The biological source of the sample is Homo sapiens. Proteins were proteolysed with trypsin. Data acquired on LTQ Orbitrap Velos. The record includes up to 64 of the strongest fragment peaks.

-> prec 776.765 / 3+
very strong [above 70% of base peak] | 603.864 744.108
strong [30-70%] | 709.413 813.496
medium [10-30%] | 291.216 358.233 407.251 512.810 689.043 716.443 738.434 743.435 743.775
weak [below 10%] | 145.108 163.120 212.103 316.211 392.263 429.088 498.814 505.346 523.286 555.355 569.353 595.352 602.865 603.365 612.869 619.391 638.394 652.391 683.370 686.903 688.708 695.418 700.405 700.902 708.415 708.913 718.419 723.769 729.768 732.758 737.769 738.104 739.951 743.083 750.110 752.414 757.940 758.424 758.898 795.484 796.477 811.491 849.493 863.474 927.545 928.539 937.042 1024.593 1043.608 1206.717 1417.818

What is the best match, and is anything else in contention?
[iTRAQ4plex]-GRPPAEK[iTRAQ4plex]LS[Phospho]PNPPNLTK[iTRAQ4plex]
How sure: almost certain
Other contenders: n/a

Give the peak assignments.
- 145.11: tag ion
- 212.10: int(PN)
- 291.22: y1
- 358.23: b2
- 392.26: y2
- 407.25: y6++
- 505.35: y3
- 512.81: b7++
- 523.29: int(PPNLT)
- 569.35: b8++
- 603.86: b9-H3PO4++
- 619.39: y4
- 652.39: b10-H3PO4++
- 709.41: b11-H3PO4++
- 716.44: y5
- 739.95: y11-H3PO4++
- 744.11: parent-H3PO4+++
- 752.41: b6
- 757.94: b12-H3PO4++
- 795.48: y6-H2O
- 796.48: y6-NH3
- 813.50: y6
- 927.55: y7
- 928.54: y7 M+1
- 937.04: y15-H3PO4++
- 1206.72: b9-H3PO4
- 1417.82: b11-H3PO4

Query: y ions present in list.
y1, y2, y3, y4, y5, y6 and y7.